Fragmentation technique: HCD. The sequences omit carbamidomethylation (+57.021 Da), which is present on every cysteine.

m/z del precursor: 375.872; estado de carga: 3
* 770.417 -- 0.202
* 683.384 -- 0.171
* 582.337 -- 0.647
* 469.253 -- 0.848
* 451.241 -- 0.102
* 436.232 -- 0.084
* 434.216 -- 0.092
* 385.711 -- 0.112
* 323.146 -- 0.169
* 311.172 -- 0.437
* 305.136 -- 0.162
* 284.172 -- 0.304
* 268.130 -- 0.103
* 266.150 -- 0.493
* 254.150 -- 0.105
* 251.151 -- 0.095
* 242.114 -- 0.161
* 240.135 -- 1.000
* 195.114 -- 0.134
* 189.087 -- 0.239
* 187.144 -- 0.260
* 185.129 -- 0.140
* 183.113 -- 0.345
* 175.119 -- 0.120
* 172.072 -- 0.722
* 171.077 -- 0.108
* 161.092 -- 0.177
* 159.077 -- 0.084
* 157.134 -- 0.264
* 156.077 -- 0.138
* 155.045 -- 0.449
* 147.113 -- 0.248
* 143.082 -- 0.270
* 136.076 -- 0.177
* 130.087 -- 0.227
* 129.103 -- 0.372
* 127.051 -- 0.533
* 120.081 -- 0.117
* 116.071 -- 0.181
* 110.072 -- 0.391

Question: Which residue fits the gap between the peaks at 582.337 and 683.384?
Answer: The gap amounts to 101.047; the matching residue is threonine (T) at residue mass 101.048.

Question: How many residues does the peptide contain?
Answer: The peptide is 11 residues long.

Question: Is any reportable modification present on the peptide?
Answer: Nope.

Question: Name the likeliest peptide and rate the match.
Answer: GNLASTLGQHK
Conf.: very high, 99%

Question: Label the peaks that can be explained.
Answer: 469.253: y4+, 172.072: b2+, 582.337: y5+, 155.045: b2-NH3+, 110.072: immonium H, 129.103: y1-H2O+, 284.172: y2+, 157.134: internal LA-CO, 147.113: y1+, 189.087: internal ST, 130.087: y1-NH3+, 770.417: y7+, 161.092: internal ST-CO, 683.384: y6+, 323.146: internal GQH, 185.129: internal LA, 385.711: y7++, 171.077: internal ST-H2O, 268.130: b3-NH3+, 451.241: y4-H2O+, 159.077: internal AS, 436.232: internal LGQH

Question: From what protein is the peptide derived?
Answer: F-box-like/WD repeat-containing protein TBL1Y (TBL1Y, Q9BQ87), residues 266 to 276 (shared; other genes: 2).

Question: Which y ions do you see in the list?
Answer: y1, y2, y4, y5, y6 and y7.

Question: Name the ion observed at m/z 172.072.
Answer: The ion b2+ accounts for m/z 172.072: the first 2 residues (GN), charge 1+.

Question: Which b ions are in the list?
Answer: b2.